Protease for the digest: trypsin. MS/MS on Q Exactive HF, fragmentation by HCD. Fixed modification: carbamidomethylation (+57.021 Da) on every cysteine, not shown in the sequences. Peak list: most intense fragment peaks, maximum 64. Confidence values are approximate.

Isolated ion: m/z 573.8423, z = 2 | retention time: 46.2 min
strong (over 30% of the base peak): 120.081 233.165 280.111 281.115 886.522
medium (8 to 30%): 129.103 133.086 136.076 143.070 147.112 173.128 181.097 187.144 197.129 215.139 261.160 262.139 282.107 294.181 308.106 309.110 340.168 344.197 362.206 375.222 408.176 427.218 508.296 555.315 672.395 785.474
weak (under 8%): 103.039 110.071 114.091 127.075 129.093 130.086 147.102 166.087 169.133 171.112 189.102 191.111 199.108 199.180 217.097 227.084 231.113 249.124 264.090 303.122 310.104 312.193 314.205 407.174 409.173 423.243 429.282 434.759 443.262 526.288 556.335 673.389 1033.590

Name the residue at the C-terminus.
Lysine, symbol K.

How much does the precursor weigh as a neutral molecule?
The expression (m/z − 1.00728) × 2 evaluates to 1145.670 Da.

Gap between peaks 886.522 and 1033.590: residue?
A difference of 147.068 is observed; it matches phenylalanine (F), residue mass 147.068.

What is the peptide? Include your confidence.
1) LFTLVPTIDK (0.99)

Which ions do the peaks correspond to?
immonium F (120.081) | a2 (233.165) | y8 (886.522) | b2 (261.160) | y6 (672.395) | internal-PTID (427.218) | y1 (147.112) | internal-TL (215.139) | internal-TL-CO (187.144) | y7 (785.474) | y2 (262.139) | b3-H2O (344.197) | b3 (362.206) | y3 (375.222) | internal-VP (197.129) | internal-PTI-H2O (294.181) | internal-PT-H2O (181.097) | y9-H2O++ (508.296) | y1-H2O (129.103) | y5-H2O (555.315) | internal-PTI (312.193) | y1-NH3 (130.086) | internal-PT (199.108) | internal-FT (249.124) | internal-TLV (314.205) | y9 (1033.590) | y8-H2O++ (434.759) | internal-VP-CO (169.133) | internal-FT-H2O (231.113) | internal-PT-CO (171.112)

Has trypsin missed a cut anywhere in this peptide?
None present.

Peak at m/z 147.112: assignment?
m/z 147.112 is due to y1, that is, the last residue (K), charge 1+.

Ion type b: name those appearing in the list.
b2 and b3.